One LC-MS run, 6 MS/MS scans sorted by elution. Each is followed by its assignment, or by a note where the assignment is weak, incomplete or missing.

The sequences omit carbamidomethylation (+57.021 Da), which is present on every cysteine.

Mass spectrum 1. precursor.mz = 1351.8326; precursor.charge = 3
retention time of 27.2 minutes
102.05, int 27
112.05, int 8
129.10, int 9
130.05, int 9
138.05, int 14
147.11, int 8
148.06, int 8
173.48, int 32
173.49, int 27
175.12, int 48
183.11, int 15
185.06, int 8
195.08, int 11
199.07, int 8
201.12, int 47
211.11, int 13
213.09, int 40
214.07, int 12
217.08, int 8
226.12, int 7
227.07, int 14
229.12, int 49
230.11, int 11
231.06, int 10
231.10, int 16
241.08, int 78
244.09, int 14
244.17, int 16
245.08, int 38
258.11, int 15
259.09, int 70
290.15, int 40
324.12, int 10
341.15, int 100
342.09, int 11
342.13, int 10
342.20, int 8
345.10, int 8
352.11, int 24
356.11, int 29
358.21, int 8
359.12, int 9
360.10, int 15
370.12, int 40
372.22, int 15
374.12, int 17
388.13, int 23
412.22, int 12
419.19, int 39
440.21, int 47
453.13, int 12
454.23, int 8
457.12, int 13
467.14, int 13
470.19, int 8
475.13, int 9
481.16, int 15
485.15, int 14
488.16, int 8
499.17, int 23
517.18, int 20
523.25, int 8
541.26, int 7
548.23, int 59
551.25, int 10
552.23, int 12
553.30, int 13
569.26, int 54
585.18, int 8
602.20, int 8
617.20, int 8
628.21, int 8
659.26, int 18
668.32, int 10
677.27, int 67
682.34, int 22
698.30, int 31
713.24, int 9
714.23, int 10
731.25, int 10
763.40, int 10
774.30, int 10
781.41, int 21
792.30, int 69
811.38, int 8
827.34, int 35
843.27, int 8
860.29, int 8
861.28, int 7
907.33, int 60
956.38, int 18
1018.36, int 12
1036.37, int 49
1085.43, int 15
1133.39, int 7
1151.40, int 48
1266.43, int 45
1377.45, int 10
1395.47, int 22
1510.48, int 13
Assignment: EVLPDQVEEEEENDDQEEEEEDEDDEDDEEEDR
Estimated confidence: firm, 99%
Fragment ions:
102.05,a1
175.12,y1
201.12,a2
211.11,b2-H2O
229.12,b2
290.15,y2
341.15,internal PDQ
342.09,internal DED-H2O
342.20,b3
345.10,internal NDD
356.11,internal EED-H2O
359.12,internal END
360.10,internal DED
370.12,internal EEE-H2O
374.12,internal EED
388.13,internal EEE
419.19,y3
440.21,internal PDQV
454.23,internal LPDQ
475.13,internal DEDD
488.16,internal EEND
517.18,internal EEEE
548.23,y4
569.26,internal PDQVE
659.26,y5-H2O
677.27,y5
682.34,b6
698.30,internal PDQVEE
763.40,b7-H2O
774.30,y6-H2O
781.41,b7
792.30,y6
907.33,y7
1018.36,y8-H2O
1036.37,y8
1133.39,y9-H2O
1151.40,y9
1266.43,y10
1377.45,y11-H2O
1395.47,y11
1510.48,y12

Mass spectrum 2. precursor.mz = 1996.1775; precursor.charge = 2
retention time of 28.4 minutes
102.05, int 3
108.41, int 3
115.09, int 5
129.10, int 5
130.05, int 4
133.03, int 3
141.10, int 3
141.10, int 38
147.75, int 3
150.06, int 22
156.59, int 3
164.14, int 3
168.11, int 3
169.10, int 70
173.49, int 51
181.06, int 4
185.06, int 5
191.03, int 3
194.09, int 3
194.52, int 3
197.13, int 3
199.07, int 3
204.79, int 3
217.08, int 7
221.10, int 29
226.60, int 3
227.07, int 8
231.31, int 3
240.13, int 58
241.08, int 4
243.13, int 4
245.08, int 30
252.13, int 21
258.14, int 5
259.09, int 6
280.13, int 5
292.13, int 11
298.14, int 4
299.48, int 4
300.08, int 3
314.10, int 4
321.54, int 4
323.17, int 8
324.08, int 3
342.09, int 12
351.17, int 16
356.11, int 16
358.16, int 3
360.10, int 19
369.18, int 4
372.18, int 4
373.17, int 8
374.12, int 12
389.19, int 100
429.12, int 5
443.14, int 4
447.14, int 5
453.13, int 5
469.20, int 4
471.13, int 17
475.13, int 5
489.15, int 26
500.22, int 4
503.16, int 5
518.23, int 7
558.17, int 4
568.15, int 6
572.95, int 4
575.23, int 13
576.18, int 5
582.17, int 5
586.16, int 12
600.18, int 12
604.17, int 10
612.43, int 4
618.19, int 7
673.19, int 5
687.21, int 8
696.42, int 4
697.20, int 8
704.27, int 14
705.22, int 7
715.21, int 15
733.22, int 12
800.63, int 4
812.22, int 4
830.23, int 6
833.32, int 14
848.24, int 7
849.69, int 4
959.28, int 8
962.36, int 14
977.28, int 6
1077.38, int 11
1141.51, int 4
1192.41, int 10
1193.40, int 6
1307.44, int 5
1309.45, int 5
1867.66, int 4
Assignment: EDSDEEEDDDSEEDEEDDEDEDEDEDEIEPAAMK
Estimated confidence: tentative, 60%
Fragment ions:
102.05,a1
129.10,y1-H2O
217.08,a2
227.07,b2-H2O
245.08,b2
314.10,b3-H2O
429.12,b4-H2O
447.14,b4
558.17,b5-H2O
576.18,b5
687.21,b6-H2O
705.22,b6

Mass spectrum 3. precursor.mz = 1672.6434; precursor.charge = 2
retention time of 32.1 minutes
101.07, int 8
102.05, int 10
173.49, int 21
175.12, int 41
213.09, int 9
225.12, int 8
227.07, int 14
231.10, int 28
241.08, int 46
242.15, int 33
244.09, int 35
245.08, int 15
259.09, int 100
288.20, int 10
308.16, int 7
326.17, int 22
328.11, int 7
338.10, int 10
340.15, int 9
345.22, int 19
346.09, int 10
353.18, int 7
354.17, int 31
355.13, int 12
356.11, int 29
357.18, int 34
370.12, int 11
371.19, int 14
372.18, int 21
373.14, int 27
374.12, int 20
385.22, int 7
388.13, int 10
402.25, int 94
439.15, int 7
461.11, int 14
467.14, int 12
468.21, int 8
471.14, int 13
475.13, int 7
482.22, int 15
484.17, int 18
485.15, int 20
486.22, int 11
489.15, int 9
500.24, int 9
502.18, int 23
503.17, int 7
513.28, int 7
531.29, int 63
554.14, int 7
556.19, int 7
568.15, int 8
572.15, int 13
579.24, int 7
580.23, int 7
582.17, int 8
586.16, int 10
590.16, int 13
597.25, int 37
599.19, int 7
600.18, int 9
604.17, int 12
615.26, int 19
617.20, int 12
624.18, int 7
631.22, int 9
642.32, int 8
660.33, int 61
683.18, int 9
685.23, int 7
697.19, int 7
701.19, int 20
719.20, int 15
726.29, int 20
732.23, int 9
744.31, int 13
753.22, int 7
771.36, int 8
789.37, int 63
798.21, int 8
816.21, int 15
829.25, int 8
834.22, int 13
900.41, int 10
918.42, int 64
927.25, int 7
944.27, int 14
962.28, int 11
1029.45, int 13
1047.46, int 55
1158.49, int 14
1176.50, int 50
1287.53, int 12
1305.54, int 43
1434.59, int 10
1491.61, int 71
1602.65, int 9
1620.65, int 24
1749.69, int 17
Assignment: EEIQDEEDDDDYVEEGEEEEEEEEGGLR
Estimated confidence: firm, 99%
Fragment ions:
101.07,Q immonium
102.05,a1
175.12,y1
227.07,internal DE-H2O
231.10,a2
241.08,b2-H2O
242.15,internal IQ
244.09,internal QD
245.08,internal DE
259.09,b2
288.20,y2
345.22,y3
346.09,internal DDD
353.18,internal EIQ-H2O
354.17,b3-H2O
355.13,internal QDE-H2O
356.11,internal DEE-H2O
357.18,internal IQD
370.12,internal EEE-H2O
371.19,internal EIQ
372.18,b3
373.14,internal QDE
374.12,internal DEE
385.22,y4-NH3
388.13,internal EEE
402.25,y4
461.11,internal DDDD
475.13,internal EDDD
482.22,b4-H2O
486.22,internal EIQD
489.15,internal DEED
500.24,b4
502.18,internal QDEE
513.28,y5-H2O
531.29,y5
597.25,b5-H2O
615.26,b5
642.32,y6-H2O
660.33,y6
726.29,b6-H2O
744.31,b6
771.36,y7-H2O
789.37,y7
900.41,y8-H2O
918.42,y8
1029.45,y9-H2O
1047.46,y9
1158.49,y10-H2O
1176.50,y10
1287.53,y11-H2O
1305.54,y11
1434.59,y12
1491.61,y13
1602.65,y14-H2O
1620.65,y14
1749.69,y15

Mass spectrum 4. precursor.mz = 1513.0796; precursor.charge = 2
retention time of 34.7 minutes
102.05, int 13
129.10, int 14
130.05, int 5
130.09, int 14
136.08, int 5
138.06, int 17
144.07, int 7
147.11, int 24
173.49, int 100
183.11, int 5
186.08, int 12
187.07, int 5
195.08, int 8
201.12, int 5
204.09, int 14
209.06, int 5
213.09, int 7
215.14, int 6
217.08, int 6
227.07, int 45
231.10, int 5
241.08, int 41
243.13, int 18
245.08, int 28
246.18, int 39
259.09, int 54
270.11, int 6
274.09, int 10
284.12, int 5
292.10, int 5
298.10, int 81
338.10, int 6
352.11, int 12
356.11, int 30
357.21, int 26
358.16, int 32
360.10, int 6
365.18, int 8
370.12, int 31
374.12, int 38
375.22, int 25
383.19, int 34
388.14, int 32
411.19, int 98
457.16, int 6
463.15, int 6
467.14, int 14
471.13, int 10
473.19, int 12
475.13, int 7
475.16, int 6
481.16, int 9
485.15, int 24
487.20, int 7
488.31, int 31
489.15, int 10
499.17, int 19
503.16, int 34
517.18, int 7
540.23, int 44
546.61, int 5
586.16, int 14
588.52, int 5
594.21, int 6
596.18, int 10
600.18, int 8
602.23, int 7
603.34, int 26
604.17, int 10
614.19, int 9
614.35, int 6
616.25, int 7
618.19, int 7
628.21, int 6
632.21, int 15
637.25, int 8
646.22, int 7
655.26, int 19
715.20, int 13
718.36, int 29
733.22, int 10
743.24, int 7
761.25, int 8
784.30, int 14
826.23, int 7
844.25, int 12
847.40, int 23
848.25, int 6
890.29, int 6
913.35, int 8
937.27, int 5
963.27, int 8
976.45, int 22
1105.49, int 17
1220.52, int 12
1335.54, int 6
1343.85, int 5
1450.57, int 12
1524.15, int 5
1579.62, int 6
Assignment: ENAIEDEEEEEEEDDDEEEDDLEVK
Estimated confidence: good, 95%
Runners-up: NEAIEDEEEEEEEDDDEEEDDLEVK [speculative, 5%]
These differ by one swap of neighbours.
Fragment ions (first sequence):
102.05,a1
129.10,y1-H2O
130.09,y1-NH3
147.11,y1
227.07,b2-NH3
246.18,y2
298.10,b3-NH3
356.11,internal EDE-H2O
357.21,y3-H2O
358.16,internal IED
360.10,internal EDD
370.12,internal EEE-H2O
374.12,internal EDE
375.22,y3
388.14,internal EEE
411.19,b4-NH3
473.19,internal EDDL
475.13,internal EDDD
487.20,internal IEDE
488.31,y4
489.15,internal EEDD
503.16,internal EDEE
517.18,internal EEEE
540.23,b5-NH3
603.34,y5
655.26,b6-NH3
718.36,y6
784.30,b7-NH3
847.40,y7
913.35,b8-NH3
976.45,y8
1105.49,y9
1220.52,y10
1335.54,y11
1450.57,y12
1579.62,y13

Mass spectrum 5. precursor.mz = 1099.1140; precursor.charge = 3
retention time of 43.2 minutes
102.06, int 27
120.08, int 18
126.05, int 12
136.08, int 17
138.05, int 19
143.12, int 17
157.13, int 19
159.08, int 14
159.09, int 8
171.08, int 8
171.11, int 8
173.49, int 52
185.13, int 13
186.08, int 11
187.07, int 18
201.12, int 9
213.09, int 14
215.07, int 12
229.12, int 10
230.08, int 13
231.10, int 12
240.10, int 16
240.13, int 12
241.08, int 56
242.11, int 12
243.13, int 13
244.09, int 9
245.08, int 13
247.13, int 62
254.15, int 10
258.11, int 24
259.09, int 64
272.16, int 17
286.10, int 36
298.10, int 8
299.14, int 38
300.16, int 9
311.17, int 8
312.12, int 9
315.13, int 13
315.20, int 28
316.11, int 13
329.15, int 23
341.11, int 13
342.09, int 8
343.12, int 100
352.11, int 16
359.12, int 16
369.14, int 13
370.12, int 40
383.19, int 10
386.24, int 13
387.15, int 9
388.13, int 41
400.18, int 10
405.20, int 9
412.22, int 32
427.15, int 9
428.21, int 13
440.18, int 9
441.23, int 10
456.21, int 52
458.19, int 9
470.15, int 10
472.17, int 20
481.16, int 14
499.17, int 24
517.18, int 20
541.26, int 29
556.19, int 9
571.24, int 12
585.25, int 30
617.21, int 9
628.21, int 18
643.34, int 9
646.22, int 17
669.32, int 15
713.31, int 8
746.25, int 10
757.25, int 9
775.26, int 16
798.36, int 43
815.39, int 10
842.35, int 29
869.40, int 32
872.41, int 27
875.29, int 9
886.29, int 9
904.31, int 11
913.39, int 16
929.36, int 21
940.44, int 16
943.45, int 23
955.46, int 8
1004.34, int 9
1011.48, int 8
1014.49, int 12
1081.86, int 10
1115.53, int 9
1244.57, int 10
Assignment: EEEEEEEQPITEPSSEEEREDDASCQGK
Estimated confidence: tentative, 60%
Fragment ions:
102.06,a1
231.10,a2
241.08,b2-H2O
259.09,b2
370.12,b3-H2O
388.13,b3
499.17,b4-H2O
517.18,b4
628.21,b5-H2O
646.22,b5
757.25,b6-H2O
775.26,b6
886.29,b7-H2O
904.31,b7

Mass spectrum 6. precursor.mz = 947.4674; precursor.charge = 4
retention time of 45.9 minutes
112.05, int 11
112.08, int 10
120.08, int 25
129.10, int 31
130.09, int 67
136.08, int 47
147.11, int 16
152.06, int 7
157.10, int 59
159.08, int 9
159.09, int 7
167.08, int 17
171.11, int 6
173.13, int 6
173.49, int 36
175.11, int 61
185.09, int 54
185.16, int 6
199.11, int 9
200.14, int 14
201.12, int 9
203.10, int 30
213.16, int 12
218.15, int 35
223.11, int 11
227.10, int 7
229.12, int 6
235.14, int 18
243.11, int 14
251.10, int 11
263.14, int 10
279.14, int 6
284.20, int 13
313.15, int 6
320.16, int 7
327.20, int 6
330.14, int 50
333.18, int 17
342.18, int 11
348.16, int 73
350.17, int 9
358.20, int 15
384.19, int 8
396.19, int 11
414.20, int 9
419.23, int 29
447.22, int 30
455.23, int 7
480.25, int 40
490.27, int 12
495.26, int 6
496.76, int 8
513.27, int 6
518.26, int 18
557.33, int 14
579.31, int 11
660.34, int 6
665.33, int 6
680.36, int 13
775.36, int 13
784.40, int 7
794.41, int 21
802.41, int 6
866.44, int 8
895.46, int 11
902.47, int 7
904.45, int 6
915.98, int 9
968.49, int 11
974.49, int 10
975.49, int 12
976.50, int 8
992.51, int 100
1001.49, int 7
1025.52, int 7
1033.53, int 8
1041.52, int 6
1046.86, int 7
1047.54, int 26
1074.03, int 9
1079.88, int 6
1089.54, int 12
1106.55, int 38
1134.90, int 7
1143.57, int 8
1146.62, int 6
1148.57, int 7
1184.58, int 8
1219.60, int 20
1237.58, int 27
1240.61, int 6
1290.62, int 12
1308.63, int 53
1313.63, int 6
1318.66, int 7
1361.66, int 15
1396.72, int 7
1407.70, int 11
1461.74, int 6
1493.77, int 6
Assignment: TTPSYVAFTDTERLIGDAAKNQVAMNPTNTVFDAK
Estimated confidence: good, 90%
Fragment ions:
120.08,F immonium
129.10,y1-H2O
130.09,y1-NH3
136.08,Y immonium
147.11,y1
171.11,internal VA
175.11,a2
185.09,b2-H2O
199.11,internal TP
200.14,y2-H2O
201.12,y2-NH3
203.10,b2
218.15,y2
223.11,internal SY-CO
235.14,internal YV-CO
243.11,internal NQ
251.10,internal SY
263.14,internal YV
284.20,internal LIG
313.15,internal NPT
320.16,internal AFT
330.14,internal PSY-H2O
333.18,y3
342.18,internal NQV
348.16,internal PSY
350.17,internal SYV
414.20,internal PTNT
419.23,internal VAFT
447.22,internal PSYV
480.25,y4
496.76,y9 2+
513.27,internal PTNTV
518.26,internal PSYVA
579.31,y5
660.34,internal PTNTVF
665.33,internal PSYVAF
680.36,y6
794.41,y7
895.46,y8
974.49,y9-H2O
975.49,y9-NH3
992.51,y9
1046.86,y29 3+
1079.88,y30 3+
1106.55,y10
1237.58,y11
1290.62,y12-H2O
1308.63,y12
1407.70,y13

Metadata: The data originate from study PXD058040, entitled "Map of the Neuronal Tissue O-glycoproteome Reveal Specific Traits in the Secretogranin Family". Sample from Homo sapiens. Experimental condition: strain: SH-SY5Y; material: conditioned culture medium (secretome); genotype: wild type; medium: serum-free RPMI. Protein digestion was performed with trypsin. MS instrument: Orbitrap Fusion | fragmentation: HCD.